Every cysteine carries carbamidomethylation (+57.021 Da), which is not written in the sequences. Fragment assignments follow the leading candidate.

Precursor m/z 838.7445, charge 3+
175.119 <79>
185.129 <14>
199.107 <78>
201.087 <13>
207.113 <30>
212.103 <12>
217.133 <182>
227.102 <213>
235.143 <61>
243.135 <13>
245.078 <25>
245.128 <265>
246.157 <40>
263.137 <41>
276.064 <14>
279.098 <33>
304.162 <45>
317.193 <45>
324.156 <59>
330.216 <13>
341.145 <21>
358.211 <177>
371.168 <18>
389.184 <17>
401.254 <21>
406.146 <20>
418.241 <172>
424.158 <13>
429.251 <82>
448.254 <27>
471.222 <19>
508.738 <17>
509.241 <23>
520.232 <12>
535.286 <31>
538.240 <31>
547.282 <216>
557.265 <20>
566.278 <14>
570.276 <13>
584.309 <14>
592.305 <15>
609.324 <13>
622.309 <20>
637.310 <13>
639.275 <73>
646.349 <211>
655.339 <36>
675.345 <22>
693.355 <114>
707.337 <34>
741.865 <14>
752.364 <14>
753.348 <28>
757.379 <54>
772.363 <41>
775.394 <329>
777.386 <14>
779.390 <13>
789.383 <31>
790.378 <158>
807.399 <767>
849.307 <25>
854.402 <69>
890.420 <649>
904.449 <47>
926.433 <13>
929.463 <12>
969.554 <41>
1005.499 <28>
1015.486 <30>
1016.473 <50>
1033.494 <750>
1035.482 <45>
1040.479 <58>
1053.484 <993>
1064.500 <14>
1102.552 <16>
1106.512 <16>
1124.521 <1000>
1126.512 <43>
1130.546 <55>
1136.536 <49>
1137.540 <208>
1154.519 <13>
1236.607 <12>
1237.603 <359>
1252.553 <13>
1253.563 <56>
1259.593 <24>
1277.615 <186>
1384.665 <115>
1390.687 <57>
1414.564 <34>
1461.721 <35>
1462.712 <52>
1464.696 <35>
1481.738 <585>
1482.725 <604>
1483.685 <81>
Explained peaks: 175.12 = y1, 246.16 = y2, 317.19 = y3, 418.24 = y4, 547.28 = y5, 646.35 = y6, 775.39 = y7, 890.42 = y8, 1053.48 = y9, 1124.52 = y10, 1237.60 = y11, 1384.67 = y12, 448.25 = b4, 535.29 = b5, 693.36 = b7, 807.40 = b8, 904.45 = b9, 1033.49 = b10, 1130.55 = b11, 1277.62 = b12, 1390.69 = b13, 1461.72 = b14, 757.38 = y7-H2O, 1106.51 = y10-H2O, 1464.70 = y13-NH3, 675.35 = b7-H2O, 789.38 = b8-H2O, 790.38 = b8-NH3, 1015.49 = b10-H2O, 1016.47 = b10-NH3, 508.74 = b10-NH3²⁺, 557.27 = b11-NH3²⁺, 1259.59 = b12-H2O, 1040.48 = b19-NH3²⁺, 1126.51 = b21-NH3²⁺, 1005.50 = a10, 1102.55 = a11, 185.13 = internal LA, 199.11 = internal PE-CO, 212.10 = internal NP, 217.13 = internal PF-CO, 227.10 = internal PE, 245.08 = internal DE, 245.13 = internal PF, 279.10 = internal YD, 324.16 = internal PEP, 341.15 = internal NPE, 358.21 = internal PFL, 429.25 = internal PFLA, 471.22 = internal PEPF, 584.31 = internal PEPFL, 655.34 = internal PEPFLA, 707.34 = internal PFLAYD, 1462.71 = b14 M+1
Shortlist:
#1 KFTASSANPEPFLAYDEVETAAR (confident, 99%)
Molecular formula: C112H168N28O38
Monoisotopic mass: 2513.2074 Da
Explained intensity: 76%
Bond coverage: 18 of 22
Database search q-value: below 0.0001
Taxon: Sordaria macrospora
Precursor neutral mass: 2513.212 Da
Residues whose order the peaks leave open: K1-A4, S6-A7

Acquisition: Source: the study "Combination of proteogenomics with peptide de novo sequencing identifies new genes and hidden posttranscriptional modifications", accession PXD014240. Organism of origin: Sordaria macrospora. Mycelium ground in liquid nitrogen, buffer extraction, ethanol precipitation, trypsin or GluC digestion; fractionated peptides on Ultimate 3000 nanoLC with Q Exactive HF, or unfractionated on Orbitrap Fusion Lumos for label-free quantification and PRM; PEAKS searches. Recorded for this sample: strain: R19027 (wild type); genotype: wild type; genome: PRJNA391581; material: mycelium; time: 7 days; medium: BMM liquid medium; method: trypsin digestion, pH 8. For digestion, trypsin was used.